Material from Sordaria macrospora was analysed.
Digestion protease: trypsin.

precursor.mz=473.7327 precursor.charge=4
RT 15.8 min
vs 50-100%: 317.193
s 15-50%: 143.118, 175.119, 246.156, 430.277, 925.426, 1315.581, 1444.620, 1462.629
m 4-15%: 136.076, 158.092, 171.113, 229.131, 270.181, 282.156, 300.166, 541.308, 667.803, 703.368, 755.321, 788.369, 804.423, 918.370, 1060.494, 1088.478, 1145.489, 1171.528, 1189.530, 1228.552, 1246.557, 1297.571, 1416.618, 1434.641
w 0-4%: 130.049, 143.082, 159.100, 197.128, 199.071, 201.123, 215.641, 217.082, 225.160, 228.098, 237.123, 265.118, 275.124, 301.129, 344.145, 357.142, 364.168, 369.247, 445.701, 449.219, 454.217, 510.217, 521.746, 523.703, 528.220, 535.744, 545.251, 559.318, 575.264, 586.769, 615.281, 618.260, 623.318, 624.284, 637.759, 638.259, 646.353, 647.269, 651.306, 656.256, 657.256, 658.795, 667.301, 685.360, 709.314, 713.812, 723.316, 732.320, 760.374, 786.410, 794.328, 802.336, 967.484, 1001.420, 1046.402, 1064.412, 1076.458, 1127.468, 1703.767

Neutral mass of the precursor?
Take the m/z, subtract 1.00728, multiply what remains by 4, and you get 1890.902 Da.

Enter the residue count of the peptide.
Residue count: 17.

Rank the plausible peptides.
* GLVEDHHHYTGSELAAR: very high, 99%

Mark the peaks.
317.193 = y3+ | 1315.581 = b12-H2O+ | 430.277 = y4+ | 246.156 = y2+ | 175.119 = y1+ | 143.118 = a2+ | 1462.629 = b13+ | 1444.620 = b13-H2O+ | 925.426 = b8+ | 1088.478 = b9+ | 1434.641 = a13+ | 1246.557 = b11+ | 158.092 = y1-NH3+ | 171.113 = b2+ | 788.369 = b7+ | 1060.494 = a9+ | 136.076 = imm. Y | 229.131 = y2-NH3+ | 1228.552 = b11-H2O+ | 1189.530 = b10+ | 541.308 = y5-H2O+ | 1171.528 = b10-H2O+ | 300.166 = y3-NH3+ | 270.181 = b3+ | 703.368 = y7+ | 804.423 = y8+ | 275.124 = int(HH) | 760.374 = a7+ | 651.306 = b6+ | 215.641 = y4++ | 199.071 = int(SE-H2O) | 685.360 = y7-H2O+ | 143.082 = int(AA) | 667.301 = b12++ | 559.318 = y5+ | 159.100 = y3++ | 1703.767 = y15-H2O+ | 301.129 = int(HY) | 786.410 = y8-H2O+ | 265.118 = int(YT) | 344.145 = int(VED) | 646.353 = y6+ | 967.484 = y9+ | 535.744 = b9-H2O++ | 454.217 = b8-H2O++ | 217.082 = int(SE) | 237.123 = int(YT-CO)